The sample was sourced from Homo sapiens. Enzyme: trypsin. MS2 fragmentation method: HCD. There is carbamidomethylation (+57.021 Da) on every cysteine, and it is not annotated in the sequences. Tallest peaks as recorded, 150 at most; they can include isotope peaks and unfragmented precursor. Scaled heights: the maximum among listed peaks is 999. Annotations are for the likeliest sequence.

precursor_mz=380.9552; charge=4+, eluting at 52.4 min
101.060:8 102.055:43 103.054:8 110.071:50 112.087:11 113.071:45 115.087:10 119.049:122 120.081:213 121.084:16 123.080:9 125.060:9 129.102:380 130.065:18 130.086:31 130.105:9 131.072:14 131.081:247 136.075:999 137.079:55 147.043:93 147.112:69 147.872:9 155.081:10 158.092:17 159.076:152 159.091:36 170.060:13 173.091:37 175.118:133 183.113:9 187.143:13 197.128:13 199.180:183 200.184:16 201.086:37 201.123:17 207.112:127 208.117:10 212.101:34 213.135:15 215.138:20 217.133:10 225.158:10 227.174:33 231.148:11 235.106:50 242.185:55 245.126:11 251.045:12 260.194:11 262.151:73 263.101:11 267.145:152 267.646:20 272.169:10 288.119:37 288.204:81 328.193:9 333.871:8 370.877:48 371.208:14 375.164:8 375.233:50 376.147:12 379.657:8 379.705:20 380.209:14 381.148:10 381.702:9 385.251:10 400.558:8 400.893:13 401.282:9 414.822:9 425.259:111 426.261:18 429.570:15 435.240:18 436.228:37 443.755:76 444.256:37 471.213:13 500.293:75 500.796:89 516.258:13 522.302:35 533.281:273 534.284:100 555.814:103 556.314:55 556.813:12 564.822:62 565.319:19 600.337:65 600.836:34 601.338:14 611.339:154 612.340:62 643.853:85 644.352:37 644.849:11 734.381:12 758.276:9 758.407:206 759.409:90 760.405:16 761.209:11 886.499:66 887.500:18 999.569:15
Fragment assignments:
102.055 → immonium E
110.071 → immonium H
112.087 → immonium R-NH3
120.081 → immonium F
121.084 → immonium F isotope
131.081 → internal AS-CO
136.075 → immonium Y
137.079 → immonium Y isotope
158.092 → y1-NH3
159.076 → internal AS
159.091 → immonium W
173.091 → internal AE-CO
175.118 → y1
201.086 → internal AE
207.112 → a2
208.117 → a2 isotope
213.135 → y3^2+
235.106 → b2
242.185 → internal LK
288.119 → internal SAE
288.204 → y2
333.871 → y7^3+
375.164 → b4-H2O
400.558 → y9^3+
425.259 → y3
426.261 → y3 isotope
429.570 → y10^3+
435.240 → y6-NH3^2+
443.755 → y6^2+
444.256 → y6^2+ isotope
471.213 → internal FWH
500.293 → y7^2+
500.796 → y7^2+ isotope
555.814 → y8-H2O^2+
556.314 → y8-H2O^2+ isotope
556.813 → y8-H2O^2+ 2nd isotope
564.822 → y8^2+
565.319 → y8^2+ isotope
600.337 → y9^2+
600.836 → y9^2+ isotope
601.338 → y9^2+ 2nd isotope
611.339 → y4
612.340 → y4 isotope
643.853 → y10^2+
644.352 → y10^2+ isotope
644.849 → y10^2+ 2nd isotope
758.407 → y5
759.409 → y5 isotope
886.499 → y6
887.500 → y6 isotope
999.569 → y7
Rank 1: YASAELKFWHLR
Confidence in the match: near certain
Also possible: nothing close
Elemental formula: C73H105N19O17
Monoisotopic mass: 1519.7936 Da
Precursor mass error: -1.2 ppm
Explained intensity: 64%
Bond coverage: 10 of 11
Protein's organism: Homo sapiens
Neutral mass: 1519.792 Da